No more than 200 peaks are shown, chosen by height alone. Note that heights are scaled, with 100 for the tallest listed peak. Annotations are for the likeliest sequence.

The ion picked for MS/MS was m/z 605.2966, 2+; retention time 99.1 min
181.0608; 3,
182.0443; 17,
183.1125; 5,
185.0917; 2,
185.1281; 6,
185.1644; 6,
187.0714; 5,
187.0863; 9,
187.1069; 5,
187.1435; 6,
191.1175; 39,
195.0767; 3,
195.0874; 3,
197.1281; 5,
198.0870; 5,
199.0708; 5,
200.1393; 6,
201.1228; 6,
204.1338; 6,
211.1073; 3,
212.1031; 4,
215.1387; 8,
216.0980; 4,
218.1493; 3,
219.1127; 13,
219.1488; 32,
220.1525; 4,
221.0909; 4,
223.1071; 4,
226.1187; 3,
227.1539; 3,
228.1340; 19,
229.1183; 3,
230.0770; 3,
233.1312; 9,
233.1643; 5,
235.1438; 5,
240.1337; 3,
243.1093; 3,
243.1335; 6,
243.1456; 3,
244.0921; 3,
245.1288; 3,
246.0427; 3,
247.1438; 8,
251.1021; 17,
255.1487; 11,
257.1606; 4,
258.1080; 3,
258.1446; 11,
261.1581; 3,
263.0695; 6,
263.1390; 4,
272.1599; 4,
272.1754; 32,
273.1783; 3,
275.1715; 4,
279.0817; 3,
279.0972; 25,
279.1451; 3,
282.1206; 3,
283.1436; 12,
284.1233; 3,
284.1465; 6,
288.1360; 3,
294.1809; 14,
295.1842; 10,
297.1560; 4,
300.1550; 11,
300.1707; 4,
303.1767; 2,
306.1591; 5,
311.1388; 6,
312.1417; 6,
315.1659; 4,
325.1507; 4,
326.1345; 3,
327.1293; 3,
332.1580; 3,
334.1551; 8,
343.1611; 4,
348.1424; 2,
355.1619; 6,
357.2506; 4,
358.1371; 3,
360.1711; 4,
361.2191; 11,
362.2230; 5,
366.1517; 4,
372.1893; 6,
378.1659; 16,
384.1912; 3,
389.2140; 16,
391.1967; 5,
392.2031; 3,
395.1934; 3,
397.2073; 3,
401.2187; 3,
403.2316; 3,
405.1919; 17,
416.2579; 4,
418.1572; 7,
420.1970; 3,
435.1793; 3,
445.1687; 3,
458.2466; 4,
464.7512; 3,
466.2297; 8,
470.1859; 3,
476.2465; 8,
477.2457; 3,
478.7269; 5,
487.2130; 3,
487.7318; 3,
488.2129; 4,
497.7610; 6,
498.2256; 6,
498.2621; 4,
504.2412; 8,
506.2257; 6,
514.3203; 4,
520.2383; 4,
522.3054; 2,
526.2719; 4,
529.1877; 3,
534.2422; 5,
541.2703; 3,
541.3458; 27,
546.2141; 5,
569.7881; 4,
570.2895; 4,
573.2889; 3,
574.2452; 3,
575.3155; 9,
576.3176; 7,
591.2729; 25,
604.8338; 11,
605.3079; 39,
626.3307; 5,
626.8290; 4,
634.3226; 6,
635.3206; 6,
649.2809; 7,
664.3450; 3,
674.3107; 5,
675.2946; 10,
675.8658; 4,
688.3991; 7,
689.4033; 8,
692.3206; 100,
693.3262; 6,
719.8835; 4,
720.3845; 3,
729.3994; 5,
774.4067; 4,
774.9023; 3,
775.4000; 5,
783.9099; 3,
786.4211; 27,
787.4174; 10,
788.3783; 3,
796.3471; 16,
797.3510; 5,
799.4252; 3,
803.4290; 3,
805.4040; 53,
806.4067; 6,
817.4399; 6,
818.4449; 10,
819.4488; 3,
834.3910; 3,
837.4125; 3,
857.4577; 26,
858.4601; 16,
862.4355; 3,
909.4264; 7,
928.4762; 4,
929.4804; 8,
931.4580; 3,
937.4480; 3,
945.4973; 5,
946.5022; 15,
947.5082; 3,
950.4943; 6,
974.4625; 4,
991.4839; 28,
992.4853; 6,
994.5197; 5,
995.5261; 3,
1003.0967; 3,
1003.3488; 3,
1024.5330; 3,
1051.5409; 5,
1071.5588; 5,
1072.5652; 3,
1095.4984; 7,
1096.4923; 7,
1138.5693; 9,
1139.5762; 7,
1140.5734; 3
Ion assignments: 275.1715 -> y2 +QK, 389.2140 -> y3 +N, 504.2412 -> y4 +D, 591.2729 -> y5 +S, 692.3206 -> y6 +T, 805.4040 -> y7 +I, 991.4839 -> y8 +W, 219.1127 -> b2 +AF, 405.1919 -> b3 +W, 257.1606 -> y2-H2O, 258.1446 -> y2-NH3, 372.1893 -> y3-NH3, 487.2130 -> y4-NH3, 574.2452 -> y5-NH3, 674.3107 -> y6-H2O, 675.2946 -> y6-NH3, 788.3783 -> y7-NH3, 974.4625 -> y8-NH3, 487.7318 -> y8-NH3^2+, 191.1175 -> a2, 358.1371 -> int(DNQ), 401.2187 -> int(WIT), 418.1572 -> int(TSDN), 445.1687 -> int(SDNQ), 693.3262 -> y6 13C, 806.4067 -> y7 13C, 992.4853 -> y8 13C
Match: AFWITSDNQK
Match confidence: high
Mods: none
Molecular formula: C55H80N14O17
Matched intensity: 26%
Source protein: Peptide chain release factor 3 (prfC, Q8KE72)
Protein positions: 467-476
Protein's organism: Chlorobaculum tepidum
Measured neutral mass: 1208.579 Da
Order not shown by the fragments: A1-F2, Q9-K10
Likely interfering peptide: FVQSVLSGHAGGANALAGR [z=3] - 247.1438 -> b2, 303.1767 -> y3, 416.2579 -> y4, 729.3994 -> y8, 786.4211 -> y9, 818.4449 -> b8, 857.4577 -> y10, 994.5197 -> y11, 1051.5409 -> y12, 1138.5693 -> y13, 1140.5734 -> b12

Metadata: The sample under study is from Chlorobaculum tepidum TLS. Conditions of this sample: material: whole cell lysate; time: 20 hours post incubation. Protease used: trypsin. The spectra were recorded with HCD fragmentation.